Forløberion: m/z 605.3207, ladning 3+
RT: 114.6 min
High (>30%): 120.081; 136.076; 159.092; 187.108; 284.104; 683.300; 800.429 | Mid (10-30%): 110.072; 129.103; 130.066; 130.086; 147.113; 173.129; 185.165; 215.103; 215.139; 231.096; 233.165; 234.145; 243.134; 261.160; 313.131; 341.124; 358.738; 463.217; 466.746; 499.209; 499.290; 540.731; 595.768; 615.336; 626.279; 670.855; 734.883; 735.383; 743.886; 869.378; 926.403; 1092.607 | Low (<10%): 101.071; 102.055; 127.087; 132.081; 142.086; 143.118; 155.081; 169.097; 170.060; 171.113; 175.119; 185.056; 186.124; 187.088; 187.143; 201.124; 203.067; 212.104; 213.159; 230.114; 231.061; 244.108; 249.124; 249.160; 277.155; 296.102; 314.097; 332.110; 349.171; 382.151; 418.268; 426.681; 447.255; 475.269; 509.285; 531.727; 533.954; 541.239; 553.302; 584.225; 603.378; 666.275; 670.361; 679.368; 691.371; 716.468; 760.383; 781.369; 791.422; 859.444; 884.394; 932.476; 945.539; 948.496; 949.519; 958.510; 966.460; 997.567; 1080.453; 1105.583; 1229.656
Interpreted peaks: y1 +K (147.113); y4 +GTL (418.268); y5 +K(cam) (603.378); y6 +L (716.468); y6(2+) (358.738); y8 +ND (945.539); y9 +F (1092.607); y10 +H (1229.656); y10(2+) (615.336); y11(2+) +Q (679.368); y12(2+) +E (743.886); y13(2+) +L (800.429); y13(3+) (533.954); b2 +DV (215.103); y1-H2O (129.103); y1-NH3 (130.086); y4-NH3(2+) (201.124); y11-H2O(2+) (670.361); y11-NH3(2+) (670.855); y12-H2O(2+) (734.883); y13-H2O(2+) (791.422); b9-NH3(2+) (541.239); a2 (187.108); Q immonium (101.071); E immonium (102.055); H immonium (110.072); F immonium (120.081); y12-H2O(2+) isotope (735.383)
Candidate: DVLEQHFNDLK(cam)GTLK
Confidence in the match: likely, 75%
Also possible: other [unlikely, 25%]

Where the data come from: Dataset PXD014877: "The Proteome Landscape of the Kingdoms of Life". Conditions of this sample: organism: Gallus gallus; fraction: high-pH fraction 7. The peptides come from proteins digested with trypsin. Mass spectrometer: Q Exactive. Fragmentation method: HCD.